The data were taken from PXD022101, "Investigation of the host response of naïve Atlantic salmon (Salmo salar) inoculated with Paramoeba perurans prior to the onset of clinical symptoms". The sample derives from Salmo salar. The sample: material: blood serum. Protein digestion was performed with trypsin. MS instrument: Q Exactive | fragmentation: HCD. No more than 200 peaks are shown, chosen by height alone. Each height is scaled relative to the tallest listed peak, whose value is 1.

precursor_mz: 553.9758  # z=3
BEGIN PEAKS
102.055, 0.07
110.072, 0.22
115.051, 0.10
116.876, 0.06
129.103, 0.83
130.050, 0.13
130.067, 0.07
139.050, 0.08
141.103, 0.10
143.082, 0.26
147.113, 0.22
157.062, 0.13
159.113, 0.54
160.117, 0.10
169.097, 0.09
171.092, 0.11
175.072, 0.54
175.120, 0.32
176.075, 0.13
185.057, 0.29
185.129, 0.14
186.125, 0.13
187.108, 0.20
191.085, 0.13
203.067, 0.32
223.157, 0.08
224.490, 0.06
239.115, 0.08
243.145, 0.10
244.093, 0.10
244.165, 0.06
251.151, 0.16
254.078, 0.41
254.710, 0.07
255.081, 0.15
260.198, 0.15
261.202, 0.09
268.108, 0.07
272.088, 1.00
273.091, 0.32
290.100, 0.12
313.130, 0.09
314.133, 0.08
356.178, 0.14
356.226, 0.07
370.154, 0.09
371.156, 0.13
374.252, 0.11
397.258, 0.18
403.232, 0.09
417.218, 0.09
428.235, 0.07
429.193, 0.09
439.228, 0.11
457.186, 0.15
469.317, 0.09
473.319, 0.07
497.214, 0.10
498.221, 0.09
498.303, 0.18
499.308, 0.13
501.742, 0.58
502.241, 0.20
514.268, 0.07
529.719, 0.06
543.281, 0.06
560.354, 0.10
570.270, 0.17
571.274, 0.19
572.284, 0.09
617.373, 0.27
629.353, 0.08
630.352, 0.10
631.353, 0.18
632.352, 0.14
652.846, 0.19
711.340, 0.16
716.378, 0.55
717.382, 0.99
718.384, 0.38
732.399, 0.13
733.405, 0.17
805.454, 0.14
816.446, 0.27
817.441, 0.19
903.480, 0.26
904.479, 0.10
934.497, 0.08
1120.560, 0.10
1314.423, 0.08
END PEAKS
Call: GKGILAADESTGSVAKR
Estimated probability: 90%
PTMs: none
Chemical formula: C69H122N22O25
Calculated monoisotopic mass: 1658.8951 Da
Precursor mass error: +6.3 ppm
Intensity explained: 13%
Bond coverage: 12 of 16
Stretches of unproven order: G1-K2, A7-D8, S10-T11, A15-K16
Peak identities:
175.12 y1
374.25 y3
473.32 y4
560.35 y5
617.37 y6
805.45 y8
403.23 y8++
934.50 y9
1120.56 y11
652.85 y13++
186.13 b2
243.15 b3
356.23 b4
469.32 b5
428.24 b9++
169.10 b2-NH3
102.06 imm(E)
Probable second peptide in the scan: DSSVSMTHLK (2+, m/z 552.77): y1 147.11, b2 203.07, y2 260.20, b3 290.10, y3 397.26, y4 498.30, y6 716.38